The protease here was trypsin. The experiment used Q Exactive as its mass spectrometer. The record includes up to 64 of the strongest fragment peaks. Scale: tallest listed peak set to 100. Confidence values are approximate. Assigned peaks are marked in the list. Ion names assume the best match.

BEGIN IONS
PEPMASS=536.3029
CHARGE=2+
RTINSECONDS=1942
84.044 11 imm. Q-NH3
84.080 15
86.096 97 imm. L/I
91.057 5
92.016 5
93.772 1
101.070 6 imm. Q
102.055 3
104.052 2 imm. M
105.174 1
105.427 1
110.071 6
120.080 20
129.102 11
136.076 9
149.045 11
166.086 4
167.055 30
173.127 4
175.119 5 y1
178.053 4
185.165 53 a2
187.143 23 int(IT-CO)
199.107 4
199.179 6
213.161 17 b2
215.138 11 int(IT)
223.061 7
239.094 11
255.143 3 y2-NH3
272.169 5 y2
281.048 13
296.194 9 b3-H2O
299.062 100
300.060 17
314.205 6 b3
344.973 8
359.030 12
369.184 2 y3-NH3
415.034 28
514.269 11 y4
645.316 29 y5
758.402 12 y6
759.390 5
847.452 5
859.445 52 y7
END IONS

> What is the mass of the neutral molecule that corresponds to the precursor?
(m/z − 1.00728) × 2 = 1070.591 Da.

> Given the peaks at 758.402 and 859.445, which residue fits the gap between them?
Spacing 101.043 -> threonine (T), residue mass 101.048.

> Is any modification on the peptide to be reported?
The answer is no.

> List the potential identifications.
VITIMQNPR, 0.99

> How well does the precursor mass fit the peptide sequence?
m/z (calc) = 536.3026; error = +0.6 ppm.